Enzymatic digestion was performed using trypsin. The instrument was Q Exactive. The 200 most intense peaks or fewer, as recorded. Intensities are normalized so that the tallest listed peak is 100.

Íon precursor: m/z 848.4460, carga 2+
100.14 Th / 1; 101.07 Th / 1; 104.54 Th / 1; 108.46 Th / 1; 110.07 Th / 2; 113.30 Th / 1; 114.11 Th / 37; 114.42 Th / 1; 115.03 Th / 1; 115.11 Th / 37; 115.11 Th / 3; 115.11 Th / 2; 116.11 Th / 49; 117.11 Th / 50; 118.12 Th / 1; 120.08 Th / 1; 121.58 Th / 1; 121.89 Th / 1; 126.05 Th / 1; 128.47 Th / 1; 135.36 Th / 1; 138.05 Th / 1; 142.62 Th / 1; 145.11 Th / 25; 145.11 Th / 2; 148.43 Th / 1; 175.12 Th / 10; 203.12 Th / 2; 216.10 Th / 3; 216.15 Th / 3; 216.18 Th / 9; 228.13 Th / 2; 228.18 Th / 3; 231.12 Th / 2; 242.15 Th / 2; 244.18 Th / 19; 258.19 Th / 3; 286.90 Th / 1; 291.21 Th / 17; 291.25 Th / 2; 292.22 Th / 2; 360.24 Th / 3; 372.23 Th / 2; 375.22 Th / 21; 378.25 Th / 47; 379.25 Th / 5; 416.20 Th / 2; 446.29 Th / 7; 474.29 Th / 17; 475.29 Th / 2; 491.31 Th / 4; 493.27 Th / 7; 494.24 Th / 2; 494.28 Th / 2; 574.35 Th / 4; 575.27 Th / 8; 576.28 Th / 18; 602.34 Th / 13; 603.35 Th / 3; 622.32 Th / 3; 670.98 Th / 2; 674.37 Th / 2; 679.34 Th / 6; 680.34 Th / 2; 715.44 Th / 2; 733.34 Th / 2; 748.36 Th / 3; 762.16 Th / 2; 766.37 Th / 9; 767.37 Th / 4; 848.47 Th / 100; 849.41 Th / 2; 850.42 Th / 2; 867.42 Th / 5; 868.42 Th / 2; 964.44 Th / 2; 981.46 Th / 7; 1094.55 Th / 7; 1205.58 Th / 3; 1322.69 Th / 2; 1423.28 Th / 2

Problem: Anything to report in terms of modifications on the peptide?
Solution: Yes, modified as follows: an iTRAQ 4-plex tag on the N-terminus and an iTRAQ 4-plex tag on K13.

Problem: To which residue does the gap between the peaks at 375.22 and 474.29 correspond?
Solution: The distance between the peaks is 99.07, which fits the residue mass of valine (V), 99.07.

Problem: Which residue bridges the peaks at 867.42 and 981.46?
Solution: The match is asparagine (N): gap 114.04, residue mass 114.04.

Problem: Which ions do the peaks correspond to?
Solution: 117.11 [reporter], 116.11 [reporter], 378.25 [y2], 114.11 [reporter], 115.11 [reporter], 145.11 [tag ion], 375.22 [b2], 244.18 [b1], 291.21 [y1], 474.29 [b3], 602.34 [b4], 766.37 [y6], 216.18 [a1], 446.29 [a3], 493.27 [y3], 981.46 [y8], 1094.55 [y9], 679.34 [y5], 867.42 [y7], 379.25 [y2 13C], 767.37 [y6 13C], 574.35 [a4], 603.35 [b4 13C], 1205.58 [y10-NH3], 115.11 [reporter], 360.24 [y2-H2O], 216.10 [internal NT], 748.36 [y6-H2O], 622.32 [y4], 475.29 [b3 13C], 203.12 [internal MV-CO], 964.44 [y8-NH3], 868.42 [y7 13C], 680.34 [y5 13C], 292.22 [y1 13C], 242.15 [internal QI], 228.13 [internal VQ], 115.11 [reporter], 231.12 [internal MV], 494.28 [y3 13C], 101.07 [immonium Q], 118.12 [reporter 13C]

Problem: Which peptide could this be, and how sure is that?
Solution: {"[+144.1021]-VMVQINTSGEDSK[+144.1021]": 0.99}

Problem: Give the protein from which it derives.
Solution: Pyridoxal phosphate homeostasis protein (Plpbp, Q9Z2Y8), residues 141 to 153.

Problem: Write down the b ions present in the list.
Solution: b1, b2, b3 and b4.

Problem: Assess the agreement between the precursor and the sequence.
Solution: Theory gives m/z 848.4449; the error is then +1.3 ppm.

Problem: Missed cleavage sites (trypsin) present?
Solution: No missed sites.